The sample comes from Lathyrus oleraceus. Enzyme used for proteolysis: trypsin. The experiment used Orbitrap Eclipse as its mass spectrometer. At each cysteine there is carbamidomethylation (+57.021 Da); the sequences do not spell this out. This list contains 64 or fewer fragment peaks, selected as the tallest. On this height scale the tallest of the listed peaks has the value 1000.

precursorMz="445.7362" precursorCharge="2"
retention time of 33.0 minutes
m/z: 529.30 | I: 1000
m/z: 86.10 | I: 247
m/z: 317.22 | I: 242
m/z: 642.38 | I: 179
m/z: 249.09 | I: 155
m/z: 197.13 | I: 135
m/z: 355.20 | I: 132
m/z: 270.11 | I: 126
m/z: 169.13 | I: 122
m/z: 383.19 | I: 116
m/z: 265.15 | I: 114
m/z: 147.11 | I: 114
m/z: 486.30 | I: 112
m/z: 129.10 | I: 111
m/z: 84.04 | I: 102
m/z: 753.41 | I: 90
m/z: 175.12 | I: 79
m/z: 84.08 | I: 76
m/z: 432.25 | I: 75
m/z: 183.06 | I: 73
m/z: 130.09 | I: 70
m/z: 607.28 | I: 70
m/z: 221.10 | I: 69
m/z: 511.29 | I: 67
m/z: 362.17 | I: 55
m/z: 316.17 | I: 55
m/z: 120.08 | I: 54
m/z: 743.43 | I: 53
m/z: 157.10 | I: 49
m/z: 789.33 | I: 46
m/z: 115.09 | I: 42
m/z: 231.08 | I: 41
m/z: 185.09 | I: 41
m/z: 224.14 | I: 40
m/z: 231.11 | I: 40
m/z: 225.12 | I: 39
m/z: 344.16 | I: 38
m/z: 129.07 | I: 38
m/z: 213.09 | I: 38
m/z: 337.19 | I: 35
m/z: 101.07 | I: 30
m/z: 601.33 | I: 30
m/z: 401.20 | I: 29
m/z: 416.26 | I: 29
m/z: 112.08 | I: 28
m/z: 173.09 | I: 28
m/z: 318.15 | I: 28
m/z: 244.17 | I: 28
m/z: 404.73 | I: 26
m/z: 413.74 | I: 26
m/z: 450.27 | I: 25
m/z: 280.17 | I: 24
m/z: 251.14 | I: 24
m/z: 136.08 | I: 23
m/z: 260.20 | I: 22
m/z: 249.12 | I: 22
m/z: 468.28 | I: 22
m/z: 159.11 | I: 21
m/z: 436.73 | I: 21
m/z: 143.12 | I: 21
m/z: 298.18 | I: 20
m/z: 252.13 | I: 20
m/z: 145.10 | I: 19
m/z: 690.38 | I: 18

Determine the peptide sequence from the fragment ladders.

The 2+ precursor ion, m/z 445.7362, has neutral mass 889.458 Da.

y-ion ladder, read starting at the C-terminus, from H2O plus a proton (19.018):
y1 147.11: +128.09 = K
y2 260.20: +113.09 = L/I
y3 317.22: +57.02 = G
y4 432.25: +115.03 = possibly D
y5 529.30: +97.05 = P
y6 642.38: +113.08 = L/I
y7 743.43: +101.05 = T
MH+ minus the last y ion: 147.04 = M(+15.99)

Reading from the N-terminal end, the b series starts at a proton (1.007):
b2 249.09: +248.08 = a mass that would fit M(+15.99) + T
b3 362.17: +113.08 = L/I

From these steps alone: M(ox)TLP<115.03>GLK. Any L could be I.

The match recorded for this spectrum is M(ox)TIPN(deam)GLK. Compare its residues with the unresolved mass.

- N(deam): calculated 115.027, observed 115.03
The whole peptide comes to 889.458 Da, against 889.458 measured.

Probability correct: 99%
Ions assigned: 147.11 y1+ +K; 260.20 y2+ +L; 317.22 y3+ +G; 432.25 y4+ +N(deam); 529.30 y5+ +P; 265.15 y5++; 642.38 y6+ +I; 743.43 y7+ +T; 249.09 b2+ +M(ox)T; 362.17 b3+ +I; 129.10 y1-H2O+; 130.09 y1-NH3+; 185.09 b2-CH4SO+; 231.08 b2-H2O+; 298.18 b3-CH4SO+; 344.16 b3-H2O+; 221.10 a2+; 413.74 p-CH4SO++; 436.73 p-H2O++; 213.09 int. PN(deam); 270.11 int. PN(deam)G; 383.19 int. IPN(deam)G; 84.08 imm(K-NH3); 86.10 imm(L/I)